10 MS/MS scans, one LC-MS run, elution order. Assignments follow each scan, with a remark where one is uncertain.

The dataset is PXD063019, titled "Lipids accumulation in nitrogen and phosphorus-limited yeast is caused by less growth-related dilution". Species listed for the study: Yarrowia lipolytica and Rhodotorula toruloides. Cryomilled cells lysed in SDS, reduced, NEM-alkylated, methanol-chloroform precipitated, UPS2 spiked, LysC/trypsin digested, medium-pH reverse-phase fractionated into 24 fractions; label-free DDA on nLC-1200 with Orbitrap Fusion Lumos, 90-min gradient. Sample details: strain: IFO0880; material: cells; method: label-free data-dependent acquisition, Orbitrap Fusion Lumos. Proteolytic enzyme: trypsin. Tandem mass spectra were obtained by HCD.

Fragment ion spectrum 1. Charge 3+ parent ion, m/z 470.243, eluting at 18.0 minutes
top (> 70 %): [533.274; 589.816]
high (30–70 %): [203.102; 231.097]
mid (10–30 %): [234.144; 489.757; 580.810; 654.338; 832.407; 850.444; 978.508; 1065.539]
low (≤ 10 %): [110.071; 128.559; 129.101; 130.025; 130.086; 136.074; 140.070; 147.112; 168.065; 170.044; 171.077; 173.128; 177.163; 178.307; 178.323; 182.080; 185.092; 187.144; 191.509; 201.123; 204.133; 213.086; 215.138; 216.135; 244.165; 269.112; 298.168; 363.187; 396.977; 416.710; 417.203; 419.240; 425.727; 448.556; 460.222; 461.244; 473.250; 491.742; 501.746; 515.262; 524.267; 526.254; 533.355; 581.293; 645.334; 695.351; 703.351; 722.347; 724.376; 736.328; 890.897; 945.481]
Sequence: TEISGAPRPHESK
P(correct): 0.99
Formula: C59H97N19O21 | Bond coverage: 9 of 12 | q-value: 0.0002 | Observed mass: 1407.707 Da
Annotation:
  110.07 H immonium
  129.10 y1-H2O
  130.09 y1-NH3
  147.11 y1
  173.13 internal IS-CO
  201.12 internal IS
  203.10 a2
  213.09 b2-H2O
  216.14 y2-H2O
  231.10 b2
  234.14 y2
  363.19 y3
  425.73 y7 2+
  461.24 y8 2+
  489.76 y9 2+
  515.26 b10-NH3 2+
  524.27 y10-H2O 2+
  533.27 y10 2+
  580.81 y11-H2O 2+
  589.82 y11 2+
  645.33 y12-H2O 2+
  654.34 y12 2+
  850.44 y7
  978.51 y9
  1065.54 y10

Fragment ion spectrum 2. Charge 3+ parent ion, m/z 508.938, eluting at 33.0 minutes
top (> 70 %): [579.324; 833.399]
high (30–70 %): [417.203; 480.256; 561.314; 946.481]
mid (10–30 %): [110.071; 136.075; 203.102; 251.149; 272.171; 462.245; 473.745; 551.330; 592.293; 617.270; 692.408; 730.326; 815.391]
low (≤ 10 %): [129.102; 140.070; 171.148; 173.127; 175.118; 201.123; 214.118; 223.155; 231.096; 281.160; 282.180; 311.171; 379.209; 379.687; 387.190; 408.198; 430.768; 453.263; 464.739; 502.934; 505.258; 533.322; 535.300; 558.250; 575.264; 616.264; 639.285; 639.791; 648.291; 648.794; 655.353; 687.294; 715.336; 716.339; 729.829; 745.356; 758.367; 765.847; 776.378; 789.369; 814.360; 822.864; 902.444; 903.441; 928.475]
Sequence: HLGATVIGT(-h2o)TSTQEK
P(correct): 0.45
Also possible: HLGATVIGTT(-h2o)STQEK (0.45)
These differ only in where the modification sits.
Observed mass: 1523.792 Da
Annotation (first sequence):
  110.07 H immonium
  129.10 y1-H2O
  173.13 internal TV-CO
  201.12 internal TV
  223.16 a2
  251.15 b2
  281.16 b6-H2O 2+
  379.21 b4
  379.69 y7-H2O 2+
  387.19 y3-NH3
  408.20 y8-H2O 2+
  417.20 y8 2+
  462.25 b5-H2O
  464.74 y9-H2O 2+
  473.75 y9 2+
  480.26 b5
  502.93 precursor-H2O 3+
  505.26 y4
  551.33 a6
  561.31 b6-H2O
  575.26 y5-NH3
  579.32 b6
  592.29 y5
  692.41 b7
  758.37 y7-H2O
  776.38 y7
  815.39 y8-H2O
  833.40 y8
  928.48 y9-H2O
  946.48 y9

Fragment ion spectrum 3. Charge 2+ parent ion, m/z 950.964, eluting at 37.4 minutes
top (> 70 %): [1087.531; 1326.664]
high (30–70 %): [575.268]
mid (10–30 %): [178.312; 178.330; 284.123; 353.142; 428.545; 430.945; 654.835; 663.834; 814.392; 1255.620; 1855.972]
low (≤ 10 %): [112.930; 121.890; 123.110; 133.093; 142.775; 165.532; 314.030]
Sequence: SRLPASSTSAEPAAPADSVS
P(correct): 0.60
Observed mass: 1899.913 Da
Annotation:
  284.12 internal PAD
  575.27 y6
  654.84 b14-H2O 2+
  663.83 b14 2+
  814.39 y9
  1087.53 b11
  1255.62 b13
  1326.66 b14

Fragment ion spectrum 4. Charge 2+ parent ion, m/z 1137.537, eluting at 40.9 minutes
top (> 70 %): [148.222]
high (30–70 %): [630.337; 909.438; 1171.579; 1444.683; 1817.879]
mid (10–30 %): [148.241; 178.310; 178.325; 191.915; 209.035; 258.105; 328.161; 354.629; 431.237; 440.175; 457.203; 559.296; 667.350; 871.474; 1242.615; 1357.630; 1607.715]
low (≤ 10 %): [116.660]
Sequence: AQQEPLYSDAGNEQIAQQQR
P(correct): 0.99
Formula: C94H148N30O36 | Bond coverage: 11 of 19 | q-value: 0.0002 | Observed mass: 2273.059 Da
Annotation:
  328.16 b3
  431.24 y3
  440.18 b4-NH3
  457.20 b4
  559.30 y4
  630.34 y5
  667.35 b6
  871.47 y7
  909.44 y16 2+
  1171.58 y10
  1242.62 y11
  1357.63 y12
  1444.68 y13
  1607.72 y14
  1817.88 y16

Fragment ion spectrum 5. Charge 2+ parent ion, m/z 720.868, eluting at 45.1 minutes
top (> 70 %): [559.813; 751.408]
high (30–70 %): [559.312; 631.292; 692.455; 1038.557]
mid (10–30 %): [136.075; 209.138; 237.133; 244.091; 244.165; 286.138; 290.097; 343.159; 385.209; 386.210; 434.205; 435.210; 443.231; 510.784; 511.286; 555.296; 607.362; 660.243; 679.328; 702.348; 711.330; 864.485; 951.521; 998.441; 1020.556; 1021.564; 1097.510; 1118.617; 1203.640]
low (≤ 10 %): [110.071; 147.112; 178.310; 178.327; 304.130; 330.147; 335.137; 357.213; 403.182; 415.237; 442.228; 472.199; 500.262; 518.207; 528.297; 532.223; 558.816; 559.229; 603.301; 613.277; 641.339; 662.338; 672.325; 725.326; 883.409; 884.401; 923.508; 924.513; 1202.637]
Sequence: SSDLSSLPGAEHLK
P(correct): 0.90
Formula: C61H101N17O23 | Bond coverage: 6 of 13 | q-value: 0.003 | Observed mass: 1439.721 Da
Annotation:
  110.07 H immonium
  147.11 y1
  290.10 b3
  385.21 internal SSLP
  403.18 b4
  472.20 b5-H2O
  510.78 y10-H2O 2+
  559.23 b6-H2O
  672.33 b7-H2O
  751.41 y7
  864.49 y8
  951.52 y9
  1020.56 y10-H2O
  1038.56 y10

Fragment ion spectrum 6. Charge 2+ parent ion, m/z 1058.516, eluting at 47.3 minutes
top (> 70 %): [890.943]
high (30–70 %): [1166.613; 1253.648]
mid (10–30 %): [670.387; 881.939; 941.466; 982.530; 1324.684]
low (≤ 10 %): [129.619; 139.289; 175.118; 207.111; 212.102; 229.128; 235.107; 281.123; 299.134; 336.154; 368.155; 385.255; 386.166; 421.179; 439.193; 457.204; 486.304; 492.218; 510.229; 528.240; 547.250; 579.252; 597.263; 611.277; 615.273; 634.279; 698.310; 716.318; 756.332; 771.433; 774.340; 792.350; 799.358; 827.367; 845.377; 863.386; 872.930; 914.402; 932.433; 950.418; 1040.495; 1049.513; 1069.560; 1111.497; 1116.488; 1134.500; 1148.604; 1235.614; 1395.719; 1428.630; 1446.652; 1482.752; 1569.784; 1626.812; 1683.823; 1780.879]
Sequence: SFTPGGSSAASPSPNTPSTPLR
P(correct): 0.99
Formula: C90H142N26O33 | Bond coverage: 17 of 21 | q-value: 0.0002 | Observed mass: 2115.017 Da
Annotation:
  175.12 y1
  207.11 a2
  212.10 internal PN
  235.11 b2
  281.12 internal SPN-H2O
  299.13 internal SPN
  336.15 b3
  385.26 y3
  386.17 internal PGGSS
  457.20 internal PGGSSA
  486.30 y4
  547.25 b6
  634.28 b7
  670.39 y6
  771.43 y7
  774.34 b9-H2O
  792.35 b9
  845.38 b10-H2O
  863.39 b10
  881.94 y19-H2O 2+
  890.94 y19 2+
  941.47 y20 2+
  950.42 b11
  982.53 y9
  1049.51 precursor-H2O 2+
  1069.56 y10
  1116.49 b13-H2O
  1134.50 b13
  1148.60 y11-H2O
  1166.61 y11
  1253.65 y12
  1324.68 y13
  1395.72 y14
  1428.63 b16-H2O
  1446.65 b16
  1482.75 y15
  1569.78 y16
  1626.81 y17
  1683.82 y18
  1780.88 y19

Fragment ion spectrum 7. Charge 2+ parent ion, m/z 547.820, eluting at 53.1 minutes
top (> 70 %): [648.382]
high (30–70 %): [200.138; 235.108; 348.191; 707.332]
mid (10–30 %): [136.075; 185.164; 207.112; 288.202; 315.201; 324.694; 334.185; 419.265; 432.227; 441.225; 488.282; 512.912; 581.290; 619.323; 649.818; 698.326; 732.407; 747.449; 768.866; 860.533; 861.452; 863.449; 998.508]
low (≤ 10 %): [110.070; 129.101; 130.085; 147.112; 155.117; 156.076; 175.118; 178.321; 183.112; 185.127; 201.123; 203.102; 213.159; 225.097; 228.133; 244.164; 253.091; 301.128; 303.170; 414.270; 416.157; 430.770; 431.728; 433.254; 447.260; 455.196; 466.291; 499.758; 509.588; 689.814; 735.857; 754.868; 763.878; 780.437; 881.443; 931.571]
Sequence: YALVPHVPAK
P(correct): 0.99
Formula: C53H83N13O12 | Bond coverage: 7 of 9 | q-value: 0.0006 | Observed mass: 1093.625 Da
Annotation:
  110.07 H immonium
  129.10 y1-H2O
  130.09 y1-NH3
  136.08 Y immonium
  147.11 y1
  185.13 internal AL
  185.16 internal LV-CO
  200.14 y2-H2O
  201.12 y2-NH3
  207.11 a2
  213.16 internal LV
  235.11 b2
  315.20 y3
  324.69 y6 2+
  334.19 internal VPH
  348.19 b3
  414.27 y4
  419.27 a4
  430.77 y8 2+
  433.25 internal VPHV
  447.26 b4
  466.29 y9 2+
  648.38 y6
  747.45 y7
  780.44 b7
  860.53 y8
  931.57 y9

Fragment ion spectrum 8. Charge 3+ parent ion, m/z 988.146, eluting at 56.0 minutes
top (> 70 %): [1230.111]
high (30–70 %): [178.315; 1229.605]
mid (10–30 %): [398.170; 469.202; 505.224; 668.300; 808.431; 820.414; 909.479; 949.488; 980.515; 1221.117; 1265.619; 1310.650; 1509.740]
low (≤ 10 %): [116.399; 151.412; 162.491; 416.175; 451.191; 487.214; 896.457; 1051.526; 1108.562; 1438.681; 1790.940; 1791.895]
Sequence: ASSSTAPADQQQPAIAQAMQATPQELGHK
P(correct): 0.90
Formula: C123H200N38O45S | Bond coverage: 8 of 28 | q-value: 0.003 | Observed mass: 2961.416 Da
Annotation:
  416.18 b5-H2O
  487.21 b6-H2O
  505.22 b6
  668.30 internal PADQQQ
  808.43 y7
  909.48 y8
  980.52 y9
  1108.56 y10
  1229.61 y23 2+
  1230.11 y23 2+ 13C
  1310.65 y12
  1509.74 y14
  1790.94 y17

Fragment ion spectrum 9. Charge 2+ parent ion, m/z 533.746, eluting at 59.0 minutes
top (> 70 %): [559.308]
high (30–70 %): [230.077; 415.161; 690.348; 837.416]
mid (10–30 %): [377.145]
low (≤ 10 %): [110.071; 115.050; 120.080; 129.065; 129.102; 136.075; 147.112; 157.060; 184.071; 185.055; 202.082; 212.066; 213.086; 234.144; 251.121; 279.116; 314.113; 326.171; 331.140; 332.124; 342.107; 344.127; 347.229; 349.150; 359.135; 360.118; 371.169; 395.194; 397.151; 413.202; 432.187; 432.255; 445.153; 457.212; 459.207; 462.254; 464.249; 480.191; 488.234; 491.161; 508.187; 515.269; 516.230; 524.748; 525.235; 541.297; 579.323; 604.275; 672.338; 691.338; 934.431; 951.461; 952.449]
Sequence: NN(deam)FMPDLSK
P(correct): 0.75
Also possible: N(deam)NFMPDLSK (0.25)
These differ only in where the modification sits.
Observed mass: 1065.477 Da
Annotation (first sequence):
  120.08 F immonium
  129.10 y1-H2O
  147.11 y1
  202.08 a2
  212.07 b2-H2O
  213.09 internal PD
  230.08 b2
  234.14 y2
  251.12 internal FM-CO
  279.12 internal FM
  326.17 internal PDL
  344.13 internal MPD
  347.23 y3
  349.15 a3
  359.14 b3-H2O
  360.12 b3-NH3
  377.15 b3
  413.20 internal PDLS
  457.21 internal MPDL
  462.25 y4
  480.19 a4
  491.16 b4-NH3
  508.19 b4
  525.24 precursor-NH3 2+
  541.30 y5-H2O
  559.31 y5
  672.34 y6-H2O
  690.35 y6
  837.42 y7
  934.43 y8-H2O
  952.45 y8

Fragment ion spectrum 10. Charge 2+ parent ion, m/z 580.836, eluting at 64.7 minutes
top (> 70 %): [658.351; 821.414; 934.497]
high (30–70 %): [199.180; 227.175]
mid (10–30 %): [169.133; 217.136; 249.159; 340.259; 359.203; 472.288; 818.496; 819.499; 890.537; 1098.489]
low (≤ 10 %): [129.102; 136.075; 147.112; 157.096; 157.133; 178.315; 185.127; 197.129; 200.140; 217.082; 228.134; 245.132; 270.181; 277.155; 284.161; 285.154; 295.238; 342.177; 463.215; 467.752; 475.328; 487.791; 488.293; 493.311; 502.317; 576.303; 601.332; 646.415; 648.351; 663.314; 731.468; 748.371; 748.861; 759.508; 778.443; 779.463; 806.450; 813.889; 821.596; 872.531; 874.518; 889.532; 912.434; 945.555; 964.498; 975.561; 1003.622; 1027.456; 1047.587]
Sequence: LLLYGELPSR
P(correct): 0.99
Formula: C54H89N13O15 | Bond coverage: 7 of 9 | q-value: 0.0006 | Observed mass: 1159.657 Da
Annotation:
  136.08 Y immonium
  199.18 a2
  227.18 b2
  249.16 internal LY-CO
  277.16 internal LY
  340.26 b3
  342.18 y3-NH3
  359.20 y3
  463.22 internal LYGE
  467.75 y8 2+
  472.29 y4
  601.33 y5
  658.35 y6
  821.41 y7
  934.50 y8
  1047.59 y9